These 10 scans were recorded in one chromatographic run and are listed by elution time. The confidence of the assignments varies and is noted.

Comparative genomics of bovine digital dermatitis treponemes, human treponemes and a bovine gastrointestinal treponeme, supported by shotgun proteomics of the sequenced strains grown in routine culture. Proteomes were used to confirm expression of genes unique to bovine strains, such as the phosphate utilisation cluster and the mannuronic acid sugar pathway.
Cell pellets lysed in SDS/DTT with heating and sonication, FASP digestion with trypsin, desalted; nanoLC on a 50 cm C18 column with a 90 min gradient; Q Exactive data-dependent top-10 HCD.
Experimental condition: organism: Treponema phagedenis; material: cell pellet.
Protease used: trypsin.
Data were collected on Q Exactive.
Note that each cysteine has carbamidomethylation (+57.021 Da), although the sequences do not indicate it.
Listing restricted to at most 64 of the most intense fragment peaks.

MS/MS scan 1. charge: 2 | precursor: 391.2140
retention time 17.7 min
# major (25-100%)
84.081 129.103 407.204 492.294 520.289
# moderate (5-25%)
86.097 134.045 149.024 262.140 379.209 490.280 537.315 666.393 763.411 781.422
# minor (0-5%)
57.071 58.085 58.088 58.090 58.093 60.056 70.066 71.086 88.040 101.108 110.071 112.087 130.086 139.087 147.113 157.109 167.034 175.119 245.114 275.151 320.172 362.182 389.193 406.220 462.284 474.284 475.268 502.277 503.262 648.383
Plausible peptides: no peptide assigned

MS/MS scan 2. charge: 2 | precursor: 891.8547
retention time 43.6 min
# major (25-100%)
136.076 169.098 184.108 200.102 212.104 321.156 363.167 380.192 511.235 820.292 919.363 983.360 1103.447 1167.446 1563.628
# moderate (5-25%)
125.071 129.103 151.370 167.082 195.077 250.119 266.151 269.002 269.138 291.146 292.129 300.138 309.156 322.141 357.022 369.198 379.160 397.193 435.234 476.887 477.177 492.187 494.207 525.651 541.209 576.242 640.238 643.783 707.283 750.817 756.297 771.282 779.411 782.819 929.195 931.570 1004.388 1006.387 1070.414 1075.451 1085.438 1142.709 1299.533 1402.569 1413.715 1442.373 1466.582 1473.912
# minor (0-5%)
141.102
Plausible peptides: unknown

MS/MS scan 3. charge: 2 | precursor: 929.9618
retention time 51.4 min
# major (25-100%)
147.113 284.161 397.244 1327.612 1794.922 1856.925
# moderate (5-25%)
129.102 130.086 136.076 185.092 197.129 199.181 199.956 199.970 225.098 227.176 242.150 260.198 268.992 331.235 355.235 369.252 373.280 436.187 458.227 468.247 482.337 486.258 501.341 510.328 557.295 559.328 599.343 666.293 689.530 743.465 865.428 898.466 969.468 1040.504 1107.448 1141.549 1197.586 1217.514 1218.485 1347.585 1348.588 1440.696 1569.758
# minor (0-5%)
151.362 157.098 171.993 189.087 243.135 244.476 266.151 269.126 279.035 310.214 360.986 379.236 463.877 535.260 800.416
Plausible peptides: not identified

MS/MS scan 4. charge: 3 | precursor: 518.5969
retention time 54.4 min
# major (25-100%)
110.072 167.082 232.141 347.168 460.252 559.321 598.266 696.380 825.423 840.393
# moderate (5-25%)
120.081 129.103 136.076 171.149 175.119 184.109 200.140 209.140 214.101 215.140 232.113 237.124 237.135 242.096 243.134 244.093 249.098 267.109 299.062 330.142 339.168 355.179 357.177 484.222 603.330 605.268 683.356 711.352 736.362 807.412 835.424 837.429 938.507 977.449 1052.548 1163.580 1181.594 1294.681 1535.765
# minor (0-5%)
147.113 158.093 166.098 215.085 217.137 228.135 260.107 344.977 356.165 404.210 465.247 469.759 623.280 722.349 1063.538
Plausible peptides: unidentified

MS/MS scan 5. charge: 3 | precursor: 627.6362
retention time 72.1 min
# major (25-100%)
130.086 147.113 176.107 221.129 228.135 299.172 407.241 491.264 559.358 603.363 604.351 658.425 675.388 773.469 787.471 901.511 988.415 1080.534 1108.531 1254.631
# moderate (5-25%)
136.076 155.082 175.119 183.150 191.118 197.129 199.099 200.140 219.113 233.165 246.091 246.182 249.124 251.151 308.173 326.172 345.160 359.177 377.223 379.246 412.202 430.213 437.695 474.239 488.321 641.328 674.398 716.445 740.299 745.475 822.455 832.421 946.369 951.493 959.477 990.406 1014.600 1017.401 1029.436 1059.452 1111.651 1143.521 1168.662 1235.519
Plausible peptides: not identified

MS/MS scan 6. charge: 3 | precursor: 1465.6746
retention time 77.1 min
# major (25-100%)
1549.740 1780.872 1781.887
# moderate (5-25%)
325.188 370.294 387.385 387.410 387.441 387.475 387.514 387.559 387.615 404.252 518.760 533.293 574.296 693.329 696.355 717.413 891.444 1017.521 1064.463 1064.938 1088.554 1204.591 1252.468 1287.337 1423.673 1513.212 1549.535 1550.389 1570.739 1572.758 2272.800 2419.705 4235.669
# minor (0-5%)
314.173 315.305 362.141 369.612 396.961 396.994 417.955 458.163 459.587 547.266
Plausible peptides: not identified

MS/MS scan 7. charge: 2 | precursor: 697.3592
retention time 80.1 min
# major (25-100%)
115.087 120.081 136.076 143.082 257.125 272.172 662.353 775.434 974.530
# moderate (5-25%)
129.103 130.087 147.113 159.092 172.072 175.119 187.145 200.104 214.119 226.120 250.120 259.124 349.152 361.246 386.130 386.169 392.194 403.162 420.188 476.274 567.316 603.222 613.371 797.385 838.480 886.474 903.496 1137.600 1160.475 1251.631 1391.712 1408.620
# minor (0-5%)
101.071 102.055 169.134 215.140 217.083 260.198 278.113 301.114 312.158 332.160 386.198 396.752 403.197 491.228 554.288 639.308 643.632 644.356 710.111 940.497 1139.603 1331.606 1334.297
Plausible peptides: no confident match

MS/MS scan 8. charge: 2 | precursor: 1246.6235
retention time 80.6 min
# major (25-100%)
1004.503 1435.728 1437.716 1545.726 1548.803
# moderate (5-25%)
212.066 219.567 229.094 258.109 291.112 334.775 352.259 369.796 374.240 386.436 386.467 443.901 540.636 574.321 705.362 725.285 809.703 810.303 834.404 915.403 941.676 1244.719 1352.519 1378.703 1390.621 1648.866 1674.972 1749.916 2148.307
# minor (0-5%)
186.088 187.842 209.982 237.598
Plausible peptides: no peptide assigned

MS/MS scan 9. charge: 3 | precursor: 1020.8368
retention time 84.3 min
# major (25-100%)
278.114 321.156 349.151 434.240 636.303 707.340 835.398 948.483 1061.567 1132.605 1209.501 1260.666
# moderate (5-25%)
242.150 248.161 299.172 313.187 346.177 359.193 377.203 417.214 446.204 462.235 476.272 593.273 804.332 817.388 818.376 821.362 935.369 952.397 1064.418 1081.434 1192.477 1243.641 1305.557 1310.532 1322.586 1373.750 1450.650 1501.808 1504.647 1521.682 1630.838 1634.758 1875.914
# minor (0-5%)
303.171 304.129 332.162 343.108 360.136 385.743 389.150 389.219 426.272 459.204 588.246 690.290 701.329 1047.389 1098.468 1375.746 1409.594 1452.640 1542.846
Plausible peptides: no reliable match

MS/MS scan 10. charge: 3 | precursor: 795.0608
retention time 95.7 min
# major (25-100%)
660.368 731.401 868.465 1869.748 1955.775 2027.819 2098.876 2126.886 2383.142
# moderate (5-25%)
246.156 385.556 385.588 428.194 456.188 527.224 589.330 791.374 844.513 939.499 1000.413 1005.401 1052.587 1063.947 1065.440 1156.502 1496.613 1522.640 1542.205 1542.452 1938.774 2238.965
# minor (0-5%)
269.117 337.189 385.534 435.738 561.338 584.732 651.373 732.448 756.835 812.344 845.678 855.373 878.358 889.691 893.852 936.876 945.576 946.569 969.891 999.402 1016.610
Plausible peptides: unidentified